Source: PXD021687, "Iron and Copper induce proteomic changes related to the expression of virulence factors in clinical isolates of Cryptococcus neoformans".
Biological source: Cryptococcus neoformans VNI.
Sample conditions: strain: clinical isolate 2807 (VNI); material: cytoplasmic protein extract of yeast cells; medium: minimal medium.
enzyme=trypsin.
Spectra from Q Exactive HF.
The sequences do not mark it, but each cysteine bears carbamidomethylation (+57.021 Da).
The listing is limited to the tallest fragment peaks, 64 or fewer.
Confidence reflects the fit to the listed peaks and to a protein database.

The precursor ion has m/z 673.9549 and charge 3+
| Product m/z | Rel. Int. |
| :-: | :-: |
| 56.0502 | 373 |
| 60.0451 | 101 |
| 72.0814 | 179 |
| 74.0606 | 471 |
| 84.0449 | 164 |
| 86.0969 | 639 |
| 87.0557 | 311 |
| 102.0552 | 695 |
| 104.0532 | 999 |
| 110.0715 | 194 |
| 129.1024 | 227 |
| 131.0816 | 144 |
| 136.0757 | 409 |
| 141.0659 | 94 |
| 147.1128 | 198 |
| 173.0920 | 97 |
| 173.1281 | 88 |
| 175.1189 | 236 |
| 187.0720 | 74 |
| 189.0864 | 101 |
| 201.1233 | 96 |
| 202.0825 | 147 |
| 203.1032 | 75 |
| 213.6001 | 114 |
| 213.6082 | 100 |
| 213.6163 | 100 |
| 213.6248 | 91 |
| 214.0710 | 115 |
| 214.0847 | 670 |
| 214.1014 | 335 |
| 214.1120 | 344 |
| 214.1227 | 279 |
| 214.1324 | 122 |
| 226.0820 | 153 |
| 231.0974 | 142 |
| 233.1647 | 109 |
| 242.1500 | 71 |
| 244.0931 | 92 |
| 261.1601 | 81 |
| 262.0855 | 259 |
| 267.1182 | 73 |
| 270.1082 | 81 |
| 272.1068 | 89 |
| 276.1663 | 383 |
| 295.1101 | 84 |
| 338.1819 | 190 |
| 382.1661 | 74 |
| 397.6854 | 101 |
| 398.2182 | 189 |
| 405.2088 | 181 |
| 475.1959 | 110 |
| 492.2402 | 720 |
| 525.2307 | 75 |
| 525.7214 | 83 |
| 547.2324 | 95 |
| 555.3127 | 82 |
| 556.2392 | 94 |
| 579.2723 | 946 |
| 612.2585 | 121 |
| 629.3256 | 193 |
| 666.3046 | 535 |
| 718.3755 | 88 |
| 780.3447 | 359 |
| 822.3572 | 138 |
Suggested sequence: IFHTCYMGTENSSSETR
Assignment confidence: secure
PTMs: only the fixed ones
Molecular formula: C83H126N24O31S2
Precursor mass error: -1.7 ppm
Matched intensity: 65%
Cleavages seen: 11 of 16
Species: Cryptococcus neoformans
Measured neutral mass: 2018.843 Da
Order not shown by the fragments: I1-F2, T4-Y6, M7-T9
Labelled peaks: 60.0451 (immonium S), 74.0606 (immonium T), 84.0449 (immonium E-H2O), 86.0969 (immonium L/I), 87.0557 (immonium N), 102.0552 (immonium E), 104.0532 (immonium M), 110.0715 (immonium H), 136.0757 (immonium Y), 175.1189 (y1), 202.0825 (int. NS), 203.1032 (int. TE-CO), 226.0820 (int. EN-H2O), 231.0974 (int. TE), 233.1647 (a2), 244.0931 (int. EN), 261.1601 (b2), 262.0855 (int. TC), 267.1182 (int. YM-CO), 276.1663 (y2), 295.1101 (int. YM), 382.1661 (y7-NH3(2+)), 398.2182 (b3), 405.2088 (y3), 492.2402 (y4), 525.2307 (y10-H2O(2+)), 525.7214 (y10-NH3(2+)), 547.2324 (b9-H2O(2+)), 556.2392 (b9(2+)), 579.2723 (y5), 666.3046 (y6), 780.3447 (y7), 822.3572 (b6)